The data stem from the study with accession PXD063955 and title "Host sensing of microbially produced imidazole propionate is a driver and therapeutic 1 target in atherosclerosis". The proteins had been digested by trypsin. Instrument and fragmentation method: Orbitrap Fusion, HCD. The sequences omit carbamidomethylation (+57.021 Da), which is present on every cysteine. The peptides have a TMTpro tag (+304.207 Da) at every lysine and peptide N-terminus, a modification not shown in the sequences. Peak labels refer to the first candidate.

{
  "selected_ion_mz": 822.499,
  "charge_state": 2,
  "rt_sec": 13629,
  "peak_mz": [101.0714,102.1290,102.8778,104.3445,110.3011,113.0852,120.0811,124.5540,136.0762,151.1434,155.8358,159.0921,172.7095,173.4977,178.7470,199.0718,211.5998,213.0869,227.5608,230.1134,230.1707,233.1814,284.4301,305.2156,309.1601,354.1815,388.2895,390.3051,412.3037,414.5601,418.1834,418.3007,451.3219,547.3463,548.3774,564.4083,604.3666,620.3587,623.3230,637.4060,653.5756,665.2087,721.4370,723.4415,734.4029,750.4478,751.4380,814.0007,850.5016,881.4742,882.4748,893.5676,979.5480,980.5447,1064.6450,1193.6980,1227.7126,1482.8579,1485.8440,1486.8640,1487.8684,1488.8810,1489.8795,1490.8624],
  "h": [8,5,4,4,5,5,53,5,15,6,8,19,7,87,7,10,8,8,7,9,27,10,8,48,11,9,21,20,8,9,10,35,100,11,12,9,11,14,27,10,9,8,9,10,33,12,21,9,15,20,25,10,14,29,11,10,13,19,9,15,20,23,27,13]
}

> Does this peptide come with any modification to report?
Negative.

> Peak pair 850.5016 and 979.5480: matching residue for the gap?
The gap is 129.0464, which matches glutamate (E), residue mass 129.0426.

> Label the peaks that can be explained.
* 451.3219 = y1+
* 120.0811 = Imm-F
* 305.2156 = tag ion
* 418.3007 = b1+
* 751.4380 = b4+
* 390.3051 = a1+
* 850.5016 = b5+
* 979.5480 = b6+
* 604.3666 = b3+
* 547.3463 = b2+
* 893.5676 = y5+
* 723.4415 = a4+
* 564.4083 = y2+

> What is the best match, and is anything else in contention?
IEGFVETLK, very strong, 99%

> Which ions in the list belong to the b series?
b1, b2, b3, b4, b5 and b6.

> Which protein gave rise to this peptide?
Translation initiation factor eIF2B subunit beta (Eif2b2, Q99LD9), residues 15 to 23.

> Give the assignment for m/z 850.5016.
m/z: 850.5016 | Ion: b5+ | Description: the first 5 residues (IEGFV), charge 1+